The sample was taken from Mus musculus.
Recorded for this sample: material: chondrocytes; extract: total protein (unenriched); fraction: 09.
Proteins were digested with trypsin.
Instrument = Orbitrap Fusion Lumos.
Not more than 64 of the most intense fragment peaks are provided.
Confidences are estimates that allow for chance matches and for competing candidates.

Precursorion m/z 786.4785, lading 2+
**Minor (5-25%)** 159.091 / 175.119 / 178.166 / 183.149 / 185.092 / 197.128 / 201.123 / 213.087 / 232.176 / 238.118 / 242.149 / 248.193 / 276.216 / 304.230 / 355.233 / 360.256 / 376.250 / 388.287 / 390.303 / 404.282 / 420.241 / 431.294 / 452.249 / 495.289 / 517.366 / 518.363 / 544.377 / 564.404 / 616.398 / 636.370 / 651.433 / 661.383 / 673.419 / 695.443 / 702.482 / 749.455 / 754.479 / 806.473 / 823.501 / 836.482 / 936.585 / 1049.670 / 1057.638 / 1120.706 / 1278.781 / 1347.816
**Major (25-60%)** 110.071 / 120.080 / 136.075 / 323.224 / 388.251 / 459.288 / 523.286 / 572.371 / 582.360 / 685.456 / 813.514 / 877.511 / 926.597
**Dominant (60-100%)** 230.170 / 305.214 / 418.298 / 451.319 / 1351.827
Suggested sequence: [TMTpro]-M[Oxidation]AILQIMK[TMTpro] - 99%
PTMs: a TMTpro tag on the N-terminus, oxidation on M1 and a TMTpro tag on K8
Precursor mass error: -0.7 ppm
Explained intensity: 47%
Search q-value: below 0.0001
Species: Mus musculus
Neutral mass: 1570.942 Da
Annotated peaks: 305.214 -> tag ion, 355.233 -> ILQ internal, 451.319 -> y(1), 452.249 -> b(1), 459.288 -> b(2)-CH4SO, 495.289 -> a(2), 523.286 -> b(2), 572.371 -> b(3)-CH4SO, 582.360 -> y(2), 636.370 -> b(3), 685.456 -> b(4)-CH4SO, 695.443 -> y(3), 749.455 -> b(4), 754.479 -> prec-CH4SO++, 806.473 -> y(4)-NH3, 813.514 -> b(5)-CH4SO, 823.501 -> y(4), 877.511 -> b(5), 926.597 -> b(6)-CH4SO, 936.585 -> y(5), 1049.670 -> y(6), 1057.638 -> b(7)-CH4SO, 1120.706 -> y(7)